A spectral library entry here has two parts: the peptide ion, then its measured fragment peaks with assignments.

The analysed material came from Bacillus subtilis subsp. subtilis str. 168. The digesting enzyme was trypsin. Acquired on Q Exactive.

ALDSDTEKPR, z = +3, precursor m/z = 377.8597
101.072	3	?
102.055	6	immonium E
104.017	8	?
105.873	2	?
110.072	9	?
111.026	4	?
112.087	4	immonium R-17
115.086	3	?
120.081	5	?
129.065	6	?
129.102	49	?
130.050	7	?
130.086	15	?
136.076	23	?
147.113	23	?
149.023	3	?
157.061	5	?
157.134	100	a(2)
157.147	3	?
158.092	3	y(1)-17
173.129	25	?
174.058	4	?
175.071	28	DS-28 internal
175.089	8	?
175.119	49	y(1)
183.113	9	?
185.056	12	DS-18 internal
185.128	13	b(2)
201.124	19	?
203.066	13	DS internal
204.134	20	?
206.138	3	?
210.583	3	?
210.609	10	?
240.134	5	?
272.171	31	y(2)
300.082	9	DSD-18 internal
318.094	4	DSD internal
319.160	13	?
342.166	6	?
359.190	10	TEK internal
361.190	4	?
373.198	7	y(6)(2+)
400.267	22	y(3)
407.706	4	y(7)-18(2+)
419.143	3	DSDT internal
465.219	11	y(8)-18(2+)
473.266	4	?
483.229	5	?
508.767	7	?
529.310	21	y(4)
630.352	24	?
630.357	16	y(5)
745.385	14	y(6)
832.416	31	y(7)
947.431	4	?
947.440	22	y(8)
How sure: 0.99

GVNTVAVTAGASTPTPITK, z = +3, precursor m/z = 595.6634
110.072	12	?
120.081	8	?
129.103	73	a(2)
130.087	7	y(1)-17
136.076	8	?
143.083	5	?
143.118	54	VA-28 internal
145.098	7	TA-28 internal
147.113	12	y(1)
157.097	21	b(2)
159.092	6	?
171.077	8	ST-18 internal
171.113	33	VA internal
173.093	6	TA internal
173.129	25	TV-28 internal
175.120	6	?
183.149	5	?
188.103	6	NT-28 internal
189.088	9	ST internal
198.088	14	NT-18 internal
199.108	5	TP internal
201.124	15	TV internal
216.098	18	NT internal
224.042	5	?
225.025	6	?
230.113	6	TAG internal
248.161	17	y(2)
254.150	8	TVA-18 internal
271.141	9	b(3)
272.162	12	TVA internal
297.156	9	VNT-18 internal
301.150	6	TAGA internal
312.192	6	TPI internal
315.167	6	VNT internal
325.187	7	?
354.178	22	b(4)-18
372.187	11	b(4)
386.203	6	NTVA internal
409.242	6	?
453.250	13	b(5)-18
458.298	50	y(4)
471.258	6	b(5)
524.281	6	b(6)-18
569.331	5	?
625.341	6	?
638.388	5	y(6)-18
656.033	7	?
656.399	75	y(6)
739.434	5	y(7)-18
743.441	7	?
757.447	12	y(7)
791.431	12	?
844.478	22	y(8)
915.510	5	y(9)
972.538	19	y(10)
991.520	8	?
1043.581	6	y(11)
1144.618	7	y(12)
1893.100	40	?
1948.075	13	?
1968.072	6	?
2007.139	11	?
2077.160	8	?
2094.177	100	?
How sure: 0.99